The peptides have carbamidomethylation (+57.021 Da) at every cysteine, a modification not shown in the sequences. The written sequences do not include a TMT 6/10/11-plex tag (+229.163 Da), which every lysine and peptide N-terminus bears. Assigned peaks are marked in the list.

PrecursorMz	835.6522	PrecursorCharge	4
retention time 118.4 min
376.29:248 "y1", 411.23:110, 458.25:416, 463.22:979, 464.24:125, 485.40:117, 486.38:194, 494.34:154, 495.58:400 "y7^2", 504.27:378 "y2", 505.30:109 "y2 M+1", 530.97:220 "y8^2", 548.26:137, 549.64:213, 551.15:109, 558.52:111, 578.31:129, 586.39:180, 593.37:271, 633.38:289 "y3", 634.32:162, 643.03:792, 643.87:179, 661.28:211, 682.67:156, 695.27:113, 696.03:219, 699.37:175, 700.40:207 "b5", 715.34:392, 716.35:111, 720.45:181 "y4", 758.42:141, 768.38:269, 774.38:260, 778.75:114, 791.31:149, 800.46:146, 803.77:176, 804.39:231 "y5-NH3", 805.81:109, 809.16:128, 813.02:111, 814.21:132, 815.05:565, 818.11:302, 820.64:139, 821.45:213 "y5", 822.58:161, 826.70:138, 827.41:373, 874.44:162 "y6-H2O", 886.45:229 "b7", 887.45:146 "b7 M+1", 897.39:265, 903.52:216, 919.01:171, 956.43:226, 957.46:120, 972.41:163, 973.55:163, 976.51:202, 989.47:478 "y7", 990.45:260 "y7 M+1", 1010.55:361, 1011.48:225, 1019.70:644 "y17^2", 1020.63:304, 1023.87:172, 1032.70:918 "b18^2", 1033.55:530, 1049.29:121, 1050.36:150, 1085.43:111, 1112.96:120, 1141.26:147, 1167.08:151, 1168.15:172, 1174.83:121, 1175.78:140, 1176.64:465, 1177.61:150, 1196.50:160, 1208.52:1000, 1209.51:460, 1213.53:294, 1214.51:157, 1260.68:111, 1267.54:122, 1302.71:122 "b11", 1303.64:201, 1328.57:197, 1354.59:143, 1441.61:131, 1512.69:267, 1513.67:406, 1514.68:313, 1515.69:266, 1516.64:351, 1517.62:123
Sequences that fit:
1) ATNLAGETESVSDCADNVSEAPATSEQK, probability 90%
Calculated monoisotopic mass: 3338.5826 Da
Share of listed intensity explained: 22%
From protein: Lipopolysaccharide-responsive and beige-like anchor protein (Lrba, Q9ESE1)
Position in protein: 1210-1237
Organism: Mus musculus
Observed mass: 3338.580 Da
Order not fixed by the main ion series: A1-A5, G6-E7, T8-V11, S12-V18, S19-E20, P22-A23

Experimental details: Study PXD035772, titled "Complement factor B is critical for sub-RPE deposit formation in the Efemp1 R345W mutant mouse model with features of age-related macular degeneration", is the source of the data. The sample comes from Mus musculus. The peptides come from proteins digested with trypsin. How were the spectra acquired? On Orbitrap Fusion Lumos, using CID. The fragment scans are low resolution (about ±0.5 m/z).